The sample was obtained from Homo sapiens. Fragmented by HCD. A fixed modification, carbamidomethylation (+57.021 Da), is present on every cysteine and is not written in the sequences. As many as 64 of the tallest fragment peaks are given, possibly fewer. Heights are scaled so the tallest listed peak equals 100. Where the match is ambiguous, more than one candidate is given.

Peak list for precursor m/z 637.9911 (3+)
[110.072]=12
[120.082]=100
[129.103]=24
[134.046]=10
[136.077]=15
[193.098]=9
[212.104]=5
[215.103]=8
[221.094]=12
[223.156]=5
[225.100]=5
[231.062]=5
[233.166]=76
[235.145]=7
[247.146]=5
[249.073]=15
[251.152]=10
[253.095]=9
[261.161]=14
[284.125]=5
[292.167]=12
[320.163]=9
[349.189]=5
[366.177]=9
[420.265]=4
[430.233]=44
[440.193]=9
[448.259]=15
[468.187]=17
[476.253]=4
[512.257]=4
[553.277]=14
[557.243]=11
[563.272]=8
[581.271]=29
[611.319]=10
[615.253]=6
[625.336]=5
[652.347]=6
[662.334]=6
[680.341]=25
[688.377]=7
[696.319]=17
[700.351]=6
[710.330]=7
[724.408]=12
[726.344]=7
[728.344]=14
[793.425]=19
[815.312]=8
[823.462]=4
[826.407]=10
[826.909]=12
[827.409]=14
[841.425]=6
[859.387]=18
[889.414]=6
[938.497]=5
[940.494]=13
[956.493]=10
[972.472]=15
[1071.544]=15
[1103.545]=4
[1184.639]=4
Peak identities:
ion	m/z
y1	134.046
y2	249.073
y6	696.319
y7	859.387
y8	972.472
y9	1071.544
y14²⁺	826.407
b2	261.161
b4	476.253
b6	728.344
b7	841.425
b8	940.494
y2-H2O	231.062
y11-H2O²⁺	652.347
b6-H2O	710.330
a2	233.166
a4	448.259
GY-CO internal	193.098
VD internal	215.103
GY internal	221.094
HL-CO internal	223.156
DH-CO internal	225.100
HL internal	251.152
DH internal	253.095
YK internal	292.167
GYV internal	320.163
YKG internal	349.189
DHL internal	366.177
SQDH internal	468.187
YKGY internal	512.257
imm. H	110.072
imm. F	120.082
imm. Y	136.077
y14²⁺+i	826.909
y14²⁺+2i	827.409
ID: LFSQDHLVIYKGYVDD - near certain
Modified residues: none | Formula: C89H130N20O27 | Calculated monoisotopic mass: 1910.9414 Da | Mass error: +5.2 ppm | Share of listed intensity explained: 63% | Cleavages seen: 9 of 15 | Protein: ADP-ribose pyrophosphatase, mitochondrial (NUDT9, Q9BW91) | Neutral mass: 1910.951 Da | Order not fixed by the main ion series: L1-F2, S3-Q4, D5-H6, K11-V14